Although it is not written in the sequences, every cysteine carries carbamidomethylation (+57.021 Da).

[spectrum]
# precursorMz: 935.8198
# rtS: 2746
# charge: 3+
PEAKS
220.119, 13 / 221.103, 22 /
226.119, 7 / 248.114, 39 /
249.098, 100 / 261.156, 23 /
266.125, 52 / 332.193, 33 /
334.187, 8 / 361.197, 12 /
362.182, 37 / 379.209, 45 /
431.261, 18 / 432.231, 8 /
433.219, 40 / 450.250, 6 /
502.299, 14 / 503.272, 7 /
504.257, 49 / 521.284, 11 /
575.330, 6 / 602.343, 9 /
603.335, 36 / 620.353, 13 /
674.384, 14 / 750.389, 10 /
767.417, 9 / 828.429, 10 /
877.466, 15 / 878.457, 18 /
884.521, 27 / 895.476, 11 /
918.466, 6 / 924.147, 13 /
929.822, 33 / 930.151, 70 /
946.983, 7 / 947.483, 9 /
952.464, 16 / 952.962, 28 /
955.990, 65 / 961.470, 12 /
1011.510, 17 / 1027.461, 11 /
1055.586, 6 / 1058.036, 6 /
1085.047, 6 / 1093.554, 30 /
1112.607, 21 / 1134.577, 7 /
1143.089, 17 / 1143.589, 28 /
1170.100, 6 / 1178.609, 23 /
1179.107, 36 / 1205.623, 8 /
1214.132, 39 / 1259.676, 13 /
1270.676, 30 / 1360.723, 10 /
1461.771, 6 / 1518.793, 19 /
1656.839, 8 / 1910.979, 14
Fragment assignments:
261.156	y2
332.193	y3
431.261	y4
502.299	y5
674.384	y7
884.521	y9
1055.586	y11
1112.607	y12
1259.676	y13
1360.723	y14
1461.771	y15
1518.793	y16
828.429	y17^2
1910.979	y20
955.990	y20^2
1093.554	y22^2
1143.089	y23^2
1178.609	y24^2
1214.132	y25^2
1270.676	y26^2
266.125	b2
379.209	b3
450.250	b4
521.284	b5
620.353	b6
767.417	b7
895.476	b8
961.470	b19^2
946.983	y20-H2O^2
947.483	y20-NH3^2
1011.510	y21-NH3^2
1085.047	y22-NH3^2
1134.577	y23-NH3^2
1170.100	y24-NH3^2
1205.623	y25-NH3^2
248.114	b2-H2O
249.098	b2-NH3
361.197	b3-H2O
362.182	b3-NH3
432.231	b4-H2O
433.219	b4-NH3
503.272	b5-H2O
504.257	b5-NH3
602.343	b6-H2O
750.389	b7-NH3
877.466	b8-H2O
878.457	b8-NH3
952.464	b19-H2O^2
952.962	b19-NH3^2
929.822	parent-H2O^3
930.151	parent-NH3^3
226.119	int(QP)
1143.589	y23^2+i
1179.107	y24^2+i
Call: QHIAAVFQPGTHGTTFGGNPLATAVANK
Posterior probability: 99%
PTMs: none; Molecular formula: C125H193N37O37; Mass error: +0.6 ppm; Intensity explained: 90%; Protein match: Succinylornithine transaminase (astC, Q7N2G7); Species: Photorhabdus laumondii; Measured neutral mass: 2804.438 Da; Residues whose order the peaks leave open: Q1-H2, P9-T11, G18-N19, P20-L21, A22-T23, N27-K28

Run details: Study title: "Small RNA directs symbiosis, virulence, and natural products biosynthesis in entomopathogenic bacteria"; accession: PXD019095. Sampled organism(s): Photorhabdus laumondii. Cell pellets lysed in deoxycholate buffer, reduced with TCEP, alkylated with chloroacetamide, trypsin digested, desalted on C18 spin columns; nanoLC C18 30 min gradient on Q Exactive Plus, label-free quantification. Proteins were digested with trypsin.